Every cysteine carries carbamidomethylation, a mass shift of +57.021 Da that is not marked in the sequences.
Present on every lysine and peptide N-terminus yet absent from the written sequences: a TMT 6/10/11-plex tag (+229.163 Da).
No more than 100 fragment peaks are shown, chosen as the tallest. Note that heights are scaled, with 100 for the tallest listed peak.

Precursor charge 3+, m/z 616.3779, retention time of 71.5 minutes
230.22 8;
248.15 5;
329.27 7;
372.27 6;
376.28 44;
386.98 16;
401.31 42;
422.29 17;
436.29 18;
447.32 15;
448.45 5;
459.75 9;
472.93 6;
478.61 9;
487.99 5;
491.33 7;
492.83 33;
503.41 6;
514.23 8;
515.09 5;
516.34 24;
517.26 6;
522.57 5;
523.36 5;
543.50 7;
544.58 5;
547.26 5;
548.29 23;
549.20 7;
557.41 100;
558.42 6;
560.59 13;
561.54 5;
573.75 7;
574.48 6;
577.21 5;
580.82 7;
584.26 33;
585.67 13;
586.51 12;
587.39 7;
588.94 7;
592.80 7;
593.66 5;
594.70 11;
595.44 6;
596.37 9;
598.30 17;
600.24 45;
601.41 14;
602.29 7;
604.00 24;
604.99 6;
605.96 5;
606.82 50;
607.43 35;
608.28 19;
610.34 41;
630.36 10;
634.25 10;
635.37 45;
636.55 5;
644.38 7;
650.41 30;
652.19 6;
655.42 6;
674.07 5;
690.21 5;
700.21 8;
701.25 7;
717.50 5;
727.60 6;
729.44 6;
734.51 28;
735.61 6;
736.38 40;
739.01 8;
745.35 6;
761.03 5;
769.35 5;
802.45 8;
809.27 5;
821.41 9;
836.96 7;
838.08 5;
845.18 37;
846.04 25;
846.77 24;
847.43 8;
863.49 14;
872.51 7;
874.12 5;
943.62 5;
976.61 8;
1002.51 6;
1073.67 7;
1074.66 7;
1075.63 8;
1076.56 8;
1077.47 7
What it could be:
  KGQVLEVSGN[Deamidated]K: 0.99
Formula: C73[13C]12H146N17[15N]3O24 | Precursor error: -0.7 ppm | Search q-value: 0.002 | From protein: Vacuolar proton pump subunit B (PAPYR_10012, A0ABQ8U8N5) | Taxon: Paratrimastix pyriformis | Measured neutral mass: 1846.112 Da
Annotation:
  376.28 y1
  386.98 b3 2+
  436.29 b4 2+
  491.33 y2
  492.83 b5 2+
  548.29 y3
  549.20 y3 isotope
  557.41 b6 2+
  606.82 b7 2+
  610.34 prec-H2O 3+
  635.37 y4
  636.55 y4 isotope
  644.38 b2
  650.41 b8 2+
  734.51 y5
  735.61 y5 isotope
  736.38 b10 2+
  863.49 y6
  976.61 y7
  1075.63 y8

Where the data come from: Sample species: Paratrimastix pyriformis. Protease: trypsin. The instrument in this experiment was Orbitrap Fusion; ions were fragmented by CID. Fragment m/z values are accurate only to about 0.5.